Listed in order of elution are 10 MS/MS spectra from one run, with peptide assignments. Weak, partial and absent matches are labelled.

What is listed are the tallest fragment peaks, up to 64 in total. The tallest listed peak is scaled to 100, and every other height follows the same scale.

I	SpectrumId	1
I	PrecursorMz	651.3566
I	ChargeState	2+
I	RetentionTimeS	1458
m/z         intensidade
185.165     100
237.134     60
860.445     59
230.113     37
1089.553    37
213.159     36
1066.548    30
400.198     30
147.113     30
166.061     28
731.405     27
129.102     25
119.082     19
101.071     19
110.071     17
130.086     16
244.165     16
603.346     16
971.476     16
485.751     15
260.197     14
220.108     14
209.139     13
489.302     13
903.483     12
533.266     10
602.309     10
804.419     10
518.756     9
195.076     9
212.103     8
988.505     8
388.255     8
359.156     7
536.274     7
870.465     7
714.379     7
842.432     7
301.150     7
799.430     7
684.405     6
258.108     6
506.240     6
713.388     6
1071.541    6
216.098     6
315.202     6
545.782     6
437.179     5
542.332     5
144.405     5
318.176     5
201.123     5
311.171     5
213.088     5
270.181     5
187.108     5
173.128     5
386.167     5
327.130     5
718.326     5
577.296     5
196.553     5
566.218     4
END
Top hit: LVTQEQNTQIK (confidence 0.99)
Formula: C55H96N16O20 | Calculated monoisotopic mass: 1300.6987 Da | Share of listed intensity explained: 58% | Cleavages seen: 9 of 10 | Protein: Vitellogenin domain-containing protein (pum2, A0A671WBH0) | Taxon: Sparus aurata | Order not shown by the fragments: L1-V2
Peak identities: 101.071 [imm Q] | 129.102 [y1-H2O+] | 130.086 [y1-NH3+] | 147.113 [y1+] | 173.128 [VT-CO internal] | 185.165 [a2+] | 201.123 [VT internal] | 212.103 [TQ-H2O internal] | 213.159 [b2+] | 216.098 [NT internal] | 230.113 [TQ internal] | 258.108 [QE internal] | 260.197 [y2+] | 359.156 [TQE internal] | 386.167 [QEQ internal] | 388.255 [y3+] | 485.751 [y8-H2O++] | 489.302 [y4+] | 536.274 [y9-H2O++] | 603.346 [y5+] | 713.388 [y6-H2O+] | 714.379 [y6-NH3+] | 731.405 [y6+] | 842.432 [y7-H2O+] | 860.445 [y7+] | 971.476 [y8-NH3+] | 988.505 [y8+] | 1071.541 [y9-H2O+] | 1089.553 [y9+]
Probable second peptide in the scan: VDSQADAAQVAPK (2+, m/z 650.33): 244.165 [y2+] | 315.202 [y3+] | 542.332 [y5+] | 684.405 [y7+] | 799.430 [y8+] | 870.465 [y9+]

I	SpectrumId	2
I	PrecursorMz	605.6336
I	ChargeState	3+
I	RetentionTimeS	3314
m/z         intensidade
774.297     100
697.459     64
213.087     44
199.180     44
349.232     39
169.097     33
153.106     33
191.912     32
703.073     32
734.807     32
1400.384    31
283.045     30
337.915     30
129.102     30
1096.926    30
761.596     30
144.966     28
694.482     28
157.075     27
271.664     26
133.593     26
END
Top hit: DDRGSGADAGDTPAVLAVK (confidence 0.60)
Peak identities: 129.102 [y1-H2O+] | 349.232 [y7++] | 697.459 [y7+] | 774.297 [b8+]

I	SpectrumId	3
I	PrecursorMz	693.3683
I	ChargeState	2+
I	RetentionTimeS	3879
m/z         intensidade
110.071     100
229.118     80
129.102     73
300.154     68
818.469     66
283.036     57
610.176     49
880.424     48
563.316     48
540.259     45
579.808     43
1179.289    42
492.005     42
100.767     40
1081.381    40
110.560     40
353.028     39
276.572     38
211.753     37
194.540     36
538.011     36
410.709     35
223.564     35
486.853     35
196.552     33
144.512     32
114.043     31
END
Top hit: LDAMHGVVGPYVK (confidence 0.90)
Formula: C63H100N16O17S | Calculated monoisotopic mass: 1384.7173 Da | Share of listed intensity explained: 38% | Cleavages seen: 5 of 12 | Order not shown by the fragments: L1-D2, M4-H5, G6-V8, P10-K13
Peak identities: 110.071 [imm H] | 129.102 [y1-H2O+] | 229.118 [b2+] | 300.154 [b3+] | 563.316 [y5+] | 818.469 [y8+] | 880.424 [b9+]

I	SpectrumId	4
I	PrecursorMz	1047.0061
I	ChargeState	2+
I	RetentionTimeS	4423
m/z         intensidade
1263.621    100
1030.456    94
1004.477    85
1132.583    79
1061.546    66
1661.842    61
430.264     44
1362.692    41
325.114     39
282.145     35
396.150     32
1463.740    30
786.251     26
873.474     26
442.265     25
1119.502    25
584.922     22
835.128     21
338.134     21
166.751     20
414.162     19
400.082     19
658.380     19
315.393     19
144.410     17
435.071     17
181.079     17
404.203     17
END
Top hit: ESGSAPTTVMASTGGTLDSPVK (confidence 0.90)
Formula: C86H145N23O35S | Calculated monoisotopic mass: 2091.9994 Da | Share of listed intensity explained: 49% | Cleavages seen: 10 of 21 | Protein: Eukaryotic translation initiation factor 3 subunit H (EIF3H, A0A671X900) | Taxon: Sparus aurata | Order not shown by the fragments: E1-A5, P6-T7, G14-T16, L17-D18, S19-K22
Peak identities: 414.162 [b5-H2O+] | 430.264 [y4+] | 658.380 [y6+] | 873.474 [y9+] | 1061.546 [y11+] | 1119.502 [b12+] | 1132.583 [y12+] | 1263.621 [y13+] | 1362.692 [y14+] | 1463.740 [y15+] | 1661.842 [y17+]

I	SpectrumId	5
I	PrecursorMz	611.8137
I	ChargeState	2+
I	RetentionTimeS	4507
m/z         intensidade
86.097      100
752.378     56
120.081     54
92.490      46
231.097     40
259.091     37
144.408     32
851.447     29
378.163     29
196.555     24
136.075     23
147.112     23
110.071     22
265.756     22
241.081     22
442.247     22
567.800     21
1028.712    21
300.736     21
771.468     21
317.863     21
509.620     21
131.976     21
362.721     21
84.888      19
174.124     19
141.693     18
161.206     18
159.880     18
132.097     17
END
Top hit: EELVVDYVEK (confidence 0.90)
Formula: C55H87N11O20 | Calculated monoisotopic mass: 1221.6129 Da | Share of listed intensity explained: 39% | Cleavages seen: 4 of 9 | Protein: Aldehyde dehydrogenase 1 family member L1 (ALDH1L1, A0A671UEE5) | Taxon: Sparus aurata | Order not shown by the fragments: V5-E9
Peak identities: 86.097 [imm L/I] | 136.075 [imm Y] | 147.112 [y1+] | 231.097 [a2+] | 241.081 [b2-H2O+] | 259.091 [b2+] | 752.378 [y6+] | 851.447 [y7+]

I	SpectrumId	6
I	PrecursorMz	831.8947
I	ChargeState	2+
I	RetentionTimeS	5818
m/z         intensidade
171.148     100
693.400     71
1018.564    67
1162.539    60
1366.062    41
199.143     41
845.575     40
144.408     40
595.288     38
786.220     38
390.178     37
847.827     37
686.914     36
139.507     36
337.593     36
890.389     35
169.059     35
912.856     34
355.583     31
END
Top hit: VVGNMGDAMEAADAAIK (confidence 0.60)
Peak identities: 171.148 [a2+] | 199.143 [b2+] | 1162.539 [y12+]

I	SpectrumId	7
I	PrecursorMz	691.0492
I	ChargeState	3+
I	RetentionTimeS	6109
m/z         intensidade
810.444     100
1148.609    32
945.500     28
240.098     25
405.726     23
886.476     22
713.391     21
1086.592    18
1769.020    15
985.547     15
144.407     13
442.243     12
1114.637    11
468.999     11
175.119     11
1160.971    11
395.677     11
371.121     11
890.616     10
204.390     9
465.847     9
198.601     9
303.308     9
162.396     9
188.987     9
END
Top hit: EYRQPVLVYIPPQAELR (confidence 0.90)
Formula: C96H151N25O26 | Calculated monoisotopic mass: 2070.1262 Da | Share of listed intensity explained: 53% | Cleavages seen: 6 of 16 | Protein: acetyl-CoA carboxylase (ACACA, A0A671UZ66) | Taxon: Sparus aurata | Order not shown by the fragments: E1-L7, P12-L16
Peak identities: 175.119 [y1+] | 405.726 [y7++] | 713.391 [y6+] | 810.444 [y7+] | 886.476 [b7+] | 985.547 [b8+] | 1086.592 [y9+] | 1148.609 [b9+]

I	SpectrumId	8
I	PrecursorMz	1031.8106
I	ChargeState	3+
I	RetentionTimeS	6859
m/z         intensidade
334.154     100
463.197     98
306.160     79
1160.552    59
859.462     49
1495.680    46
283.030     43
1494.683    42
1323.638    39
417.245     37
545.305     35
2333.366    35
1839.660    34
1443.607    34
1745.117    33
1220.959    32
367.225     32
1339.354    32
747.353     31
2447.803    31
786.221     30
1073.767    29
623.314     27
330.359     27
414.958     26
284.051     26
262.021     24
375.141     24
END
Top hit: FWEVISDEHGLNATGNYEGDSNLQLER (confidence 0.90)
Formula: C134H197N37O48 | Calculated monoisotopic mass: 3092.4112 Da | Share of listed intensity explained: 48% | Cleavages seen: 7 of 26 | Protein: Tubulin beta chain (LOC115582611, A0A671XQT2) | Taxon: Sparus aurata | Order not shown by the fragments: F1-W2, V4-T14, G15-Y17, E18-D20, S21-L23, L25-R27
Peak identities: 306.160 [a2+] | 334.154 [b2+] | 417.245 [y3+] | 463.197 [b3+] | 545.305 [y4+] | 859.462 [y7+] | 1160.552 [y10+] | 1494.683 [y13+] | 1495.680 [y13+ 13C]

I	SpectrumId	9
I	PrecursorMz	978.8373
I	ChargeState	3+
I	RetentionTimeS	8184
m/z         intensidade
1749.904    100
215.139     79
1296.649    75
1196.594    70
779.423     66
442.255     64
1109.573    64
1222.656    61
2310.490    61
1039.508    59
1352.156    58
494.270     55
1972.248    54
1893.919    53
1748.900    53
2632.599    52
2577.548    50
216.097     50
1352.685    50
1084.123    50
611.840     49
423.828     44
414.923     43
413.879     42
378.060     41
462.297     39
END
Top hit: TLQSINSLVDDGPKDEITTQVWTFAR (confidence 0.90)
Formula: C129H204N34O44 | Calculated monoisotopic mass: 2933.4771 Da | Share of listed intensity explained: 57% | Cleavages seen: 9 of 25 | Protein: Angiotensinogen (AGT, A0A671TR53) | Taxon: Sparus aurata | Order not shown by the fragments: T1-L2, S4-I5, N6-L8, V9-D11, G12-E16, T18-Q20, V21-W22, T23-R26
Peak identities: 215.139 [b2+] | 216.097 [QS internal] | 494.270 [y4+] | 611.840 [y10++] | 779.423 [y6+] | 1039.508 [y18++] | 1109.573 [y9+] | 1196.594 [y21++] | 1222.656 [y10+] | 1296.649 [y23++] | 1352.156 [y24-NH3++] | 1748.900 [y15+] | 1749.904 [y15+ 13C]

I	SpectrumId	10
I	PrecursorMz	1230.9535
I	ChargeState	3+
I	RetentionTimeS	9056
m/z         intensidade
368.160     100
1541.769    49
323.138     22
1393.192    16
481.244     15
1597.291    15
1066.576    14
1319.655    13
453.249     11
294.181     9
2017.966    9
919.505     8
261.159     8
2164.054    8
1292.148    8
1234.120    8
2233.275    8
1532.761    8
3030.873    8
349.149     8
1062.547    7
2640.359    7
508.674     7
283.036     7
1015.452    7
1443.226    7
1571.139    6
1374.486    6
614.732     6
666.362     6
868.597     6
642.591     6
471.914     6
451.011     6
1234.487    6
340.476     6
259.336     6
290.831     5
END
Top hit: GYFIQPTVFGDVQDNMTIAREEIFGPVMQIFK (confidence 0.90)
Formula: C170H256N40O48S2 | Calculated monoisotopic mass: 3689.8262 Da | Share of listed intensity explained: 61% | Cleavages seen: 10 of 31 | Protein: aldehyde dehydrogenase (NAD(+)) (ALDH2, A0A671XID6) | Taxon: Sparus aurata | Order not shown by the fragments: G1-F3, P6-V8, G10-D14, N15-I23, G25-V27, M28-I30, F31-K32
Peak identities: 261.159 [FI internal] | 294.181 [y2+] | 368.160 [b3+] | 453.249 [a4+] | 481.244 [b4+] | 666.362 [y5+] | 919.505 [y8+] | 1062.547 [y18++] | 1066.576 [y9+] | 1319.655 [y23++] | 1393.192 [y24++] | 1532.761 [y27-H2O++] | 1541.769 [y27++] | 1597.291 [y28-NH3++]

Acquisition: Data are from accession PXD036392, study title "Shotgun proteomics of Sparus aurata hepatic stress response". Source organism: Sparus aurata. Sample details: material: liver; trial: overcrowding; time: 54 days. Cleavage enzyme: trypsin. MS/MS acquired on Q Exactive.